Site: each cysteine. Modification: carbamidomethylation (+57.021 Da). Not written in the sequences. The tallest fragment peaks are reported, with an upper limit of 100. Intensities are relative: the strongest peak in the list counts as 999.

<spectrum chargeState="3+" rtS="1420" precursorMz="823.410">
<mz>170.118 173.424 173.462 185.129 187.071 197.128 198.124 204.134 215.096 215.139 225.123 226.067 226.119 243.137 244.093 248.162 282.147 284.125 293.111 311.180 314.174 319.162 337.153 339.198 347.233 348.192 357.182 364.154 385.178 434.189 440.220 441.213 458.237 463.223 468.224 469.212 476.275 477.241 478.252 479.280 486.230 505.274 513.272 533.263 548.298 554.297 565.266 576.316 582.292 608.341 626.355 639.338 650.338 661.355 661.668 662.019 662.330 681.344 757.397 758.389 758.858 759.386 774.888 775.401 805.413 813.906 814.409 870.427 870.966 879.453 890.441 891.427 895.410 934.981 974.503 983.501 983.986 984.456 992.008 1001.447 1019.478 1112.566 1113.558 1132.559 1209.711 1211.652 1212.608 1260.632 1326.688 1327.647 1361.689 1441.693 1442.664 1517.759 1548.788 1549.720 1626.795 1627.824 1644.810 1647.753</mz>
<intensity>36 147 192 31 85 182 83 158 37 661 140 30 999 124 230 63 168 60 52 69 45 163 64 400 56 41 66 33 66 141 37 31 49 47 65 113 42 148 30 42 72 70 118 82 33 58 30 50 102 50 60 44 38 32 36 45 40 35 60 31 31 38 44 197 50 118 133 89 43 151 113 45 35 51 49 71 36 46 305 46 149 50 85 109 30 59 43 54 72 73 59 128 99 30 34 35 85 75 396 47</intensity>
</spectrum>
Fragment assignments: y2 +GK = 204.134, y3 +D = 319.162, y4 +D = 434.189, y5 +V = 533.263, y6 +K = 661.355, y7 +N = 775.401, y9 +ED = 1019.478, y10 +I = 1132.559, y11 +K = 1260.632, y12 +T = 1361.689, y12^2 = 681.344, y15 +PGE = 1644.810, y16^2 +I = 879.453, y18^2 +PQ = 992.008, y21^2 +GGE = 1113.558, b2 +EI = 243.137, b4 +GG = 357.182, y7-18 = 757.397, y9-18 = 1001.447, y15-18 = 1626.795, y15-18^2 = 813.906, y15-17^2 = 814.409, y16-18^2 = 870.427, y17-17^2 = 934.981, y18-17^2 = 983.501, b2-18 = 225.123, b3-18 = 282.147, b6-18 = 565.266, a2 = 215.139, GE internal = 187.071, PQ-28 internal = 198.124, PQ internal = 226.119, GGE internal = 244.093, GEP internal = 284.125, PGETK internal = 513.272, PGETKI internal = 626.355
Possible sequences:
  EIGGEPQIPGETKIEDNKVDDGK [99%]
Intensity explained: 58%
Bond coverage: 15 of 22
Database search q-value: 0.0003
Protein's organism: Fusobacterium nucleatum
Measured neutral mass: 2467.208 Da

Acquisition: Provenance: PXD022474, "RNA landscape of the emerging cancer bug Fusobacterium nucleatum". This sample is of Fusobacterium nucleatum subsp. nucleatum ATCC 23726 origin. Recorded for this sample: strain: ATCC 23726. Digestion was done with trypsin. Instrument and fragmentation method: Orbitrap Fusion, HCD.